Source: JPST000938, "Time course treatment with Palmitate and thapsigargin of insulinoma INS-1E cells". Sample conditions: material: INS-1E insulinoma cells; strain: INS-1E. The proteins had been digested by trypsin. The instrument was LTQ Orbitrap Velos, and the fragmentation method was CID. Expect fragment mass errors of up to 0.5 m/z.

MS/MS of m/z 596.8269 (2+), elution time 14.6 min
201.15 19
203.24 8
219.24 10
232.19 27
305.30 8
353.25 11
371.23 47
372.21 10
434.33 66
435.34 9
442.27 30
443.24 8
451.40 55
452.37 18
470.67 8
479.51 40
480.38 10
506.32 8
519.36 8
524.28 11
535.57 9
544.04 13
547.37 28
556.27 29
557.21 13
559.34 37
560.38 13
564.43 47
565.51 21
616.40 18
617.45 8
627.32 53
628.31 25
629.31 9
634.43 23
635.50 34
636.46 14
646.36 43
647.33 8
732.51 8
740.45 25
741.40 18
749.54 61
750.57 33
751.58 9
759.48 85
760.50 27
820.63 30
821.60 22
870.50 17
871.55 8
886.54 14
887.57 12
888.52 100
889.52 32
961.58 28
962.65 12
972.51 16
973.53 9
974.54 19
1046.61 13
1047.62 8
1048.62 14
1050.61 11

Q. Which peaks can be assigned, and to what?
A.
232.19 → y2 +GR
559.34 → y5 +PTE
646.36 → y6 +S
759.48 → y7 +L
434.33 → b1 +(+304.21)-E
547.37 → b2 +L
634.43 → b3 +S
961.58 → b6 +PTE
616.40 → b3-H2O
519.36 → a2
435.34 → b1 13C
560.38 → y5 13C
617.45 → b3-H2O 13C
647.33 → y6 13C
760.50 → y7 13C
962.65 → b6 13C

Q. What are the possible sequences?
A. (+304.21)-ELSPTEGR (0.95)

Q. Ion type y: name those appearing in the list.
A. y2, y5, y6 and y7.

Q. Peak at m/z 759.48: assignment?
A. m/z 759.48 represents y7, namely the last 7 residues (LSPTEGR), charge 1+.

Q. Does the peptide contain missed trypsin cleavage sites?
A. Zero.

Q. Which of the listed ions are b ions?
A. b1, b2, b3 and b6.